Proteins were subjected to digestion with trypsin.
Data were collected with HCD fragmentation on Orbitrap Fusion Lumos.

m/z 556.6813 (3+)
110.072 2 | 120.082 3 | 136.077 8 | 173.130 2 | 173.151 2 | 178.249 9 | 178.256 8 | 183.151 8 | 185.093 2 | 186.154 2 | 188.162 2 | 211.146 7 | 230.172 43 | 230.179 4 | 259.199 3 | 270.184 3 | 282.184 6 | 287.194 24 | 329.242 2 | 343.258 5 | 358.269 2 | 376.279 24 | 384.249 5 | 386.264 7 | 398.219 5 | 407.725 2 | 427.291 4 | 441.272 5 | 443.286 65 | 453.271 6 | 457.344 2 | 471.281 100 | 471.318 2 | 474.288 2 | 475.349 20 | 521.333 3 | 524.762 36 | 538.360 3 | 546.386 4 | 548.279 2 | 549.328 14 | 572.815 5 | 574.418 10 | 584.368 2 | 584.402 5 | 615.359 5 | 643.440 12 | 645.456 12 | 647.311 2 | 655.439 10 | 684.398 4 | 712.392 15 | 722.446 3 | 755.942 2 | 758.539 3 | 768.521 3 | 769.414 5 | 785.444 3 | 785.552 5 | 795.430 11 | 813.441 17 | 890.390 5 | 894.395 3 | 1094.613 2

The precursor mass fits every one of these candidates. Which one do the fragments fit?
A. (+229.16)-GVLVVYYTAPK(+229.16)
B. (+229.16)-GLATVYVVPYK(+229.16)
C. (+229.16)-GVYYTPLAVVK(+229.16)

C: (+229.16)-GVYYTPLAVVK(+229.16).

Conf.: secure
Fragment ions: 230.172 (intact tag), 287.194 (b1), 376.279 (y1), 475.349 (y2), 813.441 (b5), 712.392 (b4), 549.328 (b3), 645.456 (y4), 795.430 (b5-H2O), 574.418 (y3), 136.077 (imm. Y), 386.264 (b2), 282.184 (int. PLA), 684.398 (a4), 785.444 (a5), 259.199 (a1), 758.539 (y5), 270.184 (int. AVV), 521.333 (a3), 358.269 (a2), 1094.613 (b8)